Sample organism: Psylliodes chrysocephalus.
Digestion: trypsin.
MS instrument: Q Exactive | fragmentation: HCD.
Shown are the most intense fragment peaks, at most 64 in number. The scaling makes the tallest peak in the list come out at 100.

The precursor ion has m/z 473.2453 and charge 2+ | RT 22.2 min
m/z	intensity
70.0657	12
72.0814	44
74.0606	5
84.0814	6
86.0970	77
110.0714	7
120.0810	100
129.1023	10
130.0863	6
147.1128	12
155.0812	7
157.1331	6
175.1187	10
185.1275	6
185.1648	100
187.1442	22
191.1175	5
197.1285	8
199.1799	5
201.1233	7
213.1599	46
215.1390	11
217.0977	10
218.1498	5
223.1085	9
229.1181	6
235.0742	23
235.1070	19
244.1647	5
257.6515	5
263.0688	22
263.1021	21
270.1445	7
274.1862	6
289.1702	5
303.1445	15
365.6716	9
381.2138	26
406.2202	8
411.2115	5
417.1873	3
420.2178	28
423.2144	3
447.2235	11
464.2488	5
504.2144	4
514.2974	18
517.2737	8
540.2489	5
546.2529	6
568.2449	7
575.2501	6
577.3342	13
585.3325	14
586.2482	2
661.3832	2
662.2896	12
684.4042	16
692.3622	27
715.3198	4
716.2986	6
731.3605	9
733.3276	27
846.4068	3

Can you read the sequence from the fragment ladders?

The neutral mass of the precursor (m/z 473.2453, 2+) is 944.476 Da.

The y-ion series, read from the C-terminus, with a start of 19.018 (water plus a proton):
y2 303.1445: +284.1267 = a gap that could be F + H
y3 417.1873: +114.0428 = N
y4 504.2144: +87.0271 = S
y5 575.2501: +71.0357 = A
y6 662.2896: +87.0395 = S
y7 733.3276: +71.0380 = A
y8 846.4068: +113.0792 = L/I
Delta (MH+ - last y): 99.08 = V

What the steps support is VLASASN[284.1267]; they leave the rest open. Leu and Ile weigh the same, so both are written L.

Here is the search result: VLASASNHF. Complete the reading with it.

The gap of 284.1267 is HF, calculated 284.127.
The peptide's calculated mass is 944.472 Da.

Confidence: 0.99
Assignments: imm V (72.0814); imm L/I (86.0970); imm H (110.0714); imm F (120.0810); LA-CO internal (157.1331); LA internal (185.1275); a(2) (185.1648); b(2) (213.1599); y(2) (303.1445); y(3) (417.1873); y(4) (504.2144); y(5) (575.2501); y(6) (662.2896); y(7)-H2O (715.3198); y(7)-NH3 (716.2986); y(7) (733.3276); y(8) (846.4068)